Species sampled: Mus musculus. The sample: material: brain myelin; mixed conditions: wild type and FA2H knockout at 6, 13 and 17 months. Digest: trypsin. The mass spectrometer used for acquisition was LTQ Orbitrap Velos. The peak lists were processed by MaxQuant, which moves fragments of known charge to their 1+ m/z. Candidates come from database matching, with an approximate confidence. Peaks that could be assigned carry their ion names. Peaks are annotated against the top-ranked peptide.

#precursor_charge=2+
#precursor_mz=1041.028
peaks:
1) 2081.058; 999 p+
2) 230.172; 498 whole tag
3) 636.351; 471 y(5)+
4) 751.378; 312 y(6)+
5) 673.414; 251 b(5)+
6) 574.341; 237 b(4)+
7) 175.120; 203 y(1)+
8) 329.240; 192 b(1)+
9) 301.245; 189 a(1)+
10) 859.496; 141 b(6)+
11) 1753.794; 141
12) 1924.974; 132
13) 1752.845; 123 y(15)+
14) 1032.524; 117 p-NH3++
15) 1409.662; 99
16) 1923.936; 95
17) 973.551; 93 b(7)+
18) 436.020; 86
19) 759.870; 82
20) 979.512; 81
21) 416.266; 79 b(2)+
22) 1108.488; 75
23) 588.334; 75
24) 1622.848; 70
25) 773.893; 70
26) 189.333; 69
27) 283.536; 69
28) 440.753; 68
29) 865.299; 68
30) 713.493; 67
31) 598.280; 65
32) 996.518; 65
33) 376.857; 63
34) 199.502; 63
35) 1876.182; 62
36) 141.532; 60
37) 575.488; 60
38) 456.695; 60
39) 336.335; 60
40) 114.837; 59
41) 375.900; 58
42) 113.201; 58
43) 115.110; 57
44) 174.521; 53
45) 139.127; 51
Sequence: (tmt)-VSGTVWNEIDDSQVFR
Certainty: confident, 99%
Formula: C89[13C]4H142N23[15N]O30; Calculated monoisotopic mass: 2080.0428 Da; Backbone bonds with an ion: 9 of 15; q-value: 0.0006; Measured neutral mass: 2080.041 Da; Residues whose order the peaks leave open: G3-T4, E8-D10, S12-F15